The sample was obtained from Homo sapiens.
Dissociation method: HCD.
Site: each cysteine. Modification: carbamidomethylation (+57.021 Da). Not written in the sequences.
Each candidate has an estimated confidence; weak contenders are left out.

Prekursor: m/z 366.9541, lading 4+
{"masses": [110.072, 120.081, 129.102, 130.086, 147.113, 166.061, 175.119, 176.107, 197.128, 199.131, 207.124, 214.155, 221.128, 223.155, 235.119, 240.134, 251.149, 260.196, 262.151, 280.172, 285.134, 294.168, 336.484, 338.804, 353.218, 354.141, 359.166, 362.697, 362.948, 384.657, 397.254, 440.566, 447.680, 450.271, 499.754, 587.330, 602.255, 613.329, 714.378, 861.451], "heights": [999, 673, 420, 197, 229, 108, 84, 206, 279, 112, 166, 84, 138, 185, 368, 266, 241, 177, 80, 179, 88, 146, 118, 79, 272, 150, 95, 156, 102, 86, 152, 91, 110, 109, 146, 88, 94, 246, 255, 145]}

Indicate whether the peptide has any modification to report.
No reportable modification.

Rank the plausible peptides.
1) KQLPHFTSEHIK (0.99)

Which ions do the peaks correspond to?
imm(H) 110.072, b2-H2O^2+ 120.081, y1-H2O 129.102, y1-NH3 130.086, y1 147.113, y4^3+ 176.107, y3^2+ 199.131, PH-CO internal 207.124, PH internal 235.119, b2-NH3 240.134, b6^3+ 251.149, y2 260.196, HF internal 285.134, b5-NH3^2+ 294.168, b3-NH3 353.218, SEH internal 354.141, p-NH3^4+ 362.697, p-NH3^4+ iso1 362.948, y3 397.254, b4-NH3 450.271, y8^2+ 499.754, b5-NH3 587.330, y5 613.329, y6 714.378, y7 861.451

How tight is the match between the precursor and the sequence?
The calculated m/z equals 366.9544; accordingly, the error equals -0.8 ppm.

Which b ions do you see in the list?
b6.